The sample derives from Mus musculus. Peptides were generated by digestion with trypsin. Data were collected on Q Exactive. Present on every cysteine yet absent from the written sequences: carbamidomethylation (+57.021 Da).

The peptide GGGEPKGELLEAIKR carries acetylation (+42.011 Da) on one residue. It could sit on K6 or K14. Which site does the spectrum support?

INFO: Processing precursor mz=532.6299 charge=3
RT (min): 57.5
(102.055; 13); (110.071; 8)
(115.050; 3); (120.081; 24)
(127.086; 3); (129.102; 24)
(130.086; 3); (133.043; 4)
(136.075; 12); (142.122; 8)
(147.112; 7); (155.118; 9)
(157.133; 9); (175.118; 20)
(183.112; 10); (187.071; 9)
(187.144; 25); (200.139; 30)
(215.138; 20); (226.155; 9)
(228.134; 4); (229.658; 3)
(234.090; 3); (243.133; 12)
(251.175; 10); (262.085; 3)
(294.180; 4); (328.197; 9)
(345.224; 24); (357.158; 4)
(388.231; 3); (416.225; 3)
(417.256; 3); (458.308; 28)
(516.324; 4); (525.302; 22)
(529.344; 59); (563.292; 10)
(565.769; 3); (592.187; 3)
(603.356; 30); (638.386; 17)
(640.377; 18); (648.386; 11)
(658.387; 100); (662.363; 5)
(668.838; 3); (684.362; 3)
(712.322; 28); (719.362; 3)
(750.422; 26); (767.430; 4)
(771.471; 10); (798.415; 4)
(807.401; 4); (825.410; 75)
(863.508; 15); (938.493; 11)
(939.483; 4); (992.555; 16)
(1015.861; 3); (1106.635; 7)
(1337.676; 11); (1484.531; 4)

Compatible with y4 at 529.344, y5 at 658.387 and b9 at 825.410: K14. Not compatible: K6. Modified at K14: GGGEPKGELLEAIK(ac)R.

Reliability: very high
Peak annotations:
102.055 → imm E
115.050 → b2
175.118 → y1
187.071 → int GE
215.138 → int EL-CO
226.155 → int PK
229.658 → y3++
243.133 → int EL
328.197 → y2-NH3
345.224 → y2
458.308 → y3
525.302 → int PKGEL
529.344 → y4
638.386 → int PKGELL
640.377 → y5-H2O
648.386 → y11++
658.387 → y5
712.322 → b8
771.471 → y6
807.401 → b9-H2O
825.410 → b9
938.493 → b10